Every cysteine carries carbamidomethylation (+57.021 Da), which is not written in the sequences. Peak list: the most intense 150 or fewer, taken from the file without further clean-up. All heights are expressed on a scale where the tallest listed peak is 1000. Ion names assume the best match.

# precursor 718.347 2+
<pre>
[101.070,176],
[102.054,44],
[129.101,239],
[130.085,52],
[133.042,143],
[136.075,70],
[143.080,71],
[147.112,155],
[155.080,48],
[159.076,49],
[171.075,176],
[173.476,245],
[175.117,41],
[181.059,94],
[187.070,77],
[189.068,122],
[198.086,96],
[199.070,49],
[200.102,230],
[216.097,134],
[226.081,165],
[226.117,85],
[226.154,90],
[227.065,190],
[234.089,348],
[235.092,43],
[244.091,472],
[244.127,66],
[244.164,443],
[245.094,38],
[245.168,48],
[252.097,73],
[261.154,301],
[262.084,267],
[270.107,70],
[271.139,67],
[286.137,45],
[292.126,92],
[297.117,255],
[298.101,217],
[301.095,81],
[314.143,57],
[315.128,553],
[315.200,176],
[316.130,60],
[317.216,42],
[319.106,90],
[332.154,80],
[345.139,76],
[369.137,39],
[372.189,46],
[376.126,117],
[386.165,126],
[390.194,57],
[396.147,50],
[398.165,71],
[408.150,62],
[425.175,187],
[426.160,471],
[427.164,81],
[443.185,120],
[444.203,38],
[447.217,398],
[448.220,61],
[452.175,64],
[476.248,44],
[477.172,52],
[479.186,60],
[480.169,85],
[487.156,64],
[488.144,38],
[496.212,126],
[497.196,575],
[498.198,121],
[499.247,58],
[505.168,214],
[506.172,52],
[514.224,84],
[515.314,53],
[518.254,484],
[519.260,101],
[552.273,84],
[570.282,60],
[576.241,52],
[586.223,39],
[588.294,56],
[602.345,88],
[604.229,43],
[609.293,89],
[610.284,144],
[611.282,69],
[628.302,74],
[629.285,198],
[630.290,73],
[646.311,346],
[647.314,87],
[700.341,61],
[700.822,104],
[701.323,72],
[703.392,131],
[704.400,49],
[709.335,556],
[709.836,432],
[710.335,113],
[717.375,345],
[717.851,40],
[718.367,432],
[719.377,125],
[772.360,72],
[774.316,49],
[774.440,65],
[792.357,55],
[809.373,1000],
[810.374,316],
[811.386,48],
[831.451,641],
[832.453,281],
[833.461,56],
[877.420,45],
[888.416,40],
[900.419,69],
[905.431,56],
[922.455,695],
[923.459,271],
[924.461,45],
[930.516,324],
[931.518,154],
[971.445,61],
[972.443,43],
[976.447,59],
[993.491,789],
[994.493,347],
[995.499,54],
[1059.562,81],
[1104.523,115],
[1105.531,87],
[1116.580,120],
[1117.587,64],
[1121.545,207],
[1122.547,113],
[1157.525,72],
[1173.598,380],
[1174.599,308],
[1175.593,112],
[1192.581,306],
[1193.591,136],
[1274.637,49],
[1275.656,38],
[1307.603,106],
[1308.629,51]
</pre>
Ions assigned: 147.112 y_1, 261.154 y_2, 390.194 y_3, 447.217 y_4, 518.254 y_5, 646.311 y_6, 809.373 y_7, 922.455 y_8, 993.491 y_9, 1121.545 y_10, 1192.581 y_11, 1307.603 y_12, 244.091 b_2, 315.128 b_3, 443.185 b_4, 514.224 b_5, 129.101 y_1-18, 130.085 y_1-17, 244.127 y_2-17, 372.189 y_3-18, 628.302 y_6-18, 629.285 y_6-17, 905.431 y_8-17, 1104.523 y_10-17, 552.273 y_10-18^2+, 226.081 b_2-18, 227.065 b_2-17, 297.117 b_3-18, 298.101 b_3-17, 425.175 b_4-18, 426.160 b_4-17, 496.212 b_5-18, 497.196 b_5-17, 609.293 b_6-18, 610.284 b_6-17, 772.360 b_7-18, 900.419 b_8-18, 971.445 b_9-18, 1157.525 b_11-18, 101.070 a_1, 216.097 a_2, 709.335 parent-18^2+, 159.076 int(DA-28), 187.070 int(DA), 200.102 int(AQ), 271.139 int(AQA), 292.126 int(YQ), 386.165 int(DAQA), 476.248 int(QALY), 102.054 immonium E, 136.075 immonium Y, 245.094 b_2 13C, 316.130 b_3 13C, 427.164 b_4-17 13C, 448.220 y_4 13C, 498.198 b_5-17 13C, 519.260 y_5 13C, 611.282 b_6-17 13C, 630.290 y_6-17 13C, 647.314 y_6 13C, 709.836 parent-18^2+ 13C, 710.335 parent-18^2+ 13C2, 810.374 y_7 13C, 923.459 y_8 13C, 924.461 y_8 13C2, 972.443 b_9-18 13C, 994.493 y_9 13C, 995.499 y_9 13C2, 1105.531 y_10-17 13C, 1122.547 y_10 13C, 1193.591 y_11 13C
Interpretation: QDAQALYQAGENK
Match probability: 0.99
Mods: none | Monoisotopic mass: 1434.6739 Da | Matched intensity: 61% | Bond coverage: 12 of 12 | Observed mass: 1434.679 Da
Likely co-fragmented peptide: CTGGEVGATSSLAPK/2 at m/z 717.85, with 244.164 y_2, 262.084 b_2, 315.200 y_3, 319.106 b_3, 376.126 b_4, 505.168 b_5, 515.314 y_5, 602.345 y_6, 703.392 y_7, 831.451 y_9, 930.516 y_10, 1059.562 y_11, 1116.580 y_12, 1173.598 y_13

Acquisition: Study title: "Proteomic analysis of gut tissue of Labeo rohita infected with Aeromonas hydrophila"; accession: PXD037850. Derived from Labeo rohita. Recorded for this sample: material: intestine tissue; treatment: vehicle (PBS injection); time: 48 hours post infection. The proteins underwent trypsin digestion. Run on Orbitrap Fusion, fragmented with HCD.